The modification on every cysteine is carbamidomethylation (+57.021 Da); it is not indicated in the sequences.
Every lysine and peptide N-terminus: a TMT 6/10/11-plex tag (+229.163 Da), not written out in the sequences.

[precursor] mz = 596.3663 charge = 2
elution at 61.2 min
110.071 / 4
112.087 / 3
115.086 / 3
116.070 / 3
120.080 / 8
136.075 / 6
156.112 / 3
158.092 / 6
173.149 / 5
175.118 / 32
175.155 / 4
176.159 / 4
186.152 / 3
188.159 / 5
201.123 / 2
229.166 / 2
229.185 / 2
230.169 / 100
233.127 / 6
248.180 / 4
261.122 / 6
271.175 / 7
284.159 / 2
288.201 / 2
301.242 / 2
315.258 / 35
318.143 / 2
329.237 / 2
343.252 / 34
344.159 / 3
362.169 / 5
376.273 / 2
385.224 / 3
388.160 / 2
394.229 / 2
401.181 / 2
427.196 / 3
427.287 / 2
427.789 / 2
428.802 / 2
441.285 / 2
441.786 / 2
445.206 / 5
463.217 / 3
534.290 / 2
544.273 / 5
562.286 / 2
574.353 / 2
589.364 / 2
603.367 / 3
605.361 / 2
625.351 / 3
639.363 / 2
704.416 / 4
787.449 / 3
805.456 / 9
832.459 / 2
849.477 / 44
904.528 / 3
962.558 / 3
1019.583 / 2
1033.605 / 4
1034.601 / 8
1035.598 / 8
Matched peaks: 175.118 (y1+ +R) | 288.201 (y2+ +L) | 589.364 (y5+ +TTV) | 849.477 (y7+ +PY) | 343.252 (b1+ +I) | 603.367 (b3+ +PY) | 704.416 (b4+ +T) | 805.456 (b5+ +T) | 904.528 (b6+ +V) | 158.092 (y1-NH3+) | 271.175 (y2-NH3+) | 832.459 (y7-NH3+) | 787.449 (b5-H2O+) | 315.258 (a1+) | 201.123 (TV internal) | 233.127 (PY-CO internal) | 261.122 (PY internal) | 344.159 (PYT-H2O internal) | 362.169 (PYT internal) | 463.217 (PYTT internal) | 562.286 (PYTTV internal) | 112.087 (immonium R-NH3) | 136.075 (immonium Y) | 230.169 (cleaved tag)
Candidate sequences:
1. IPYTTVLR, probability 99%
Elemental formula: C53[13C]4H95N12[15N]O14
Theoretical neutral mass: 1190.7226 Da
Precursor mass error: -3.8 ppm
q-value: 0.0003
Protein match: FACT complex subunit SSRP1 (Ssrp1, Q08943)
Residues: 234-241
Protein's organism: Mus musculus
Precursor neutral mass: 1190.718 Da
Order not shown by the fragments: P2-Y3

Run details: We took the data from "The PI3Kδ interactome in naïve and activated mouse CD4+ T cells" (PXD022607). Taxonomy: Mus musculus. Sample details: material: CD4+ T cell blasts; extract: streptavidin affinity purification; mixed: p110δ-AviTag vs control pull-down, unstimulated vs TCR-stimulated. Digestion: trypsin. Mass spectrometer Q Exactive Plus, fragmentation HCD.